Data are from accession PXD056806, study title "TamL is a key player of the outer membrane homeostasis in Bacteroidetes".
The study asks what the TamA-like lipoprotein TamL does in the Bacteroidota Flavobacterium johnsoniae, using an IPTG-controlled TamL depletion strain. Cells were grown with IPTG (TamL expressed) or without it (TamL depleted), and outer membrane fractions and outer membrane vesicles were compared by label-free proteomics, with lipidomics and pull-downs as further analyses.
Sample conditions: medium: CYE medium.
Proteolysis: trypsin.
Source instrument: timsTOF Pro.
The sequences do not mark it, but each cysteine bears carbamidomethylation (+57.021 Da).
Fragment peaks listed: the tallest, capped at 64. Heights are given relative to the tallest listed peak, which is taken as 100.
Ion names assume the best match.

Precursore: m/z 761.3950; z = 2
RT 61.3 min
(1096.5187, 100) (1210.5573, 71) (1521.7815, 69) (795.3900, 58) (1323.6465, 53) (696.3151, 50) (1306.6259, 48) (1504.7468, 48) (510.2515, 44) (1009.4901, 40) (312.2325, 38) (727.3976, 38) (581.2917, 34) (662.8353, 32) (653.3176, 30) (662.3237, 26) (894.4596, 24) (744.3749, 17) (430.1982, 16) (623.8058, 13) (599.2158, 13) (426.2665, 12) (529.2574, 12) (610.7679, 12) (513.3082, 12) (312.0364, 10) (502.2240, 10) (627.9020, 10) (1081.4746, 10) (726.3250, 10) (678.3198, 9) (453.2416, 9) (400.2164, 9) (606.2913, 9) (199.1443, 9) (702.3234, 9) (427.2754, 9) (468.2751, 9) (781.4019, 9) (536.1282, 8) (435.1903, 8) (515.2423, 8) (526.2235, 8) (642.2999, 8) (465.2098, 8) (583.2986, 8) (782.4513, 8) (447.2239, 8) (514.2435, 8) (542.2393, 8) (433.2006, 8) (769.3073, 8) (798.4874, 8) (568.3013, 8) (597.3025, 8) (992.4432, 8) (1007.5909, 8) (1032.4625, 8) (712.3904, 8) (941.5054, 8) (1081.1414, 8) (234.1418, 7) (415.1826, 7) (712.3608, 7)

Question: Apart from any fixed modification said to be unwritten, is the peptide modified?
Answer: None to report.

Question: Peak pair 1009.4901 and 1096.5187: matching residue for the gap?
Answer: gap=87.0286; residue=serine (S); residue mass=87.0320

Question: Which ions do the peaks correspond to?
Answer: 199.1443 -> b2, 234.1418 -> y2, 312.2325 -> b3, 415.1826 -> internal VDAE, 426.2665 -> b4, 435.1903 -> internal AEFS, 510.2515 -> y4, 513.3082 -> b5, 581.2917 -> y5, 653.3176 -> y12-H2O(2+), 662.3237 -> y12(2+), 678.3198 -> y6-H2O, 696.3151 -> y6, 727.3976 -> b7, 795.3900 -> y7, 894.4596 -> y8, 941.5054 -> b9, 992.4432 -> y9-NH3, 1009.4901 -> y9, 1096.5187 -> y10, 1210.5573 -> y11, 1306.6259 -> y12-NH3, 1323.6465 -> y12, 1521.7815 -> prec

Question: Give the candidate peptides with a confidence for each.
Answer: VVLNSDVVDAEFSK - 0.99

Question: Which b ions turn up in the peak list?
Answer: b2, b3, b4, b5, b7 and b9.

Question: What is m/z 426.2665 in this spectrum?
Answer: The identity of the m/z 426.2665 peak is b4: the first 4 residues (VVLN), charge 1+.

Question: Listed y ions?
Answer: y2, y4, y5, y6, y7, y8, y9, y10, y11 and y12.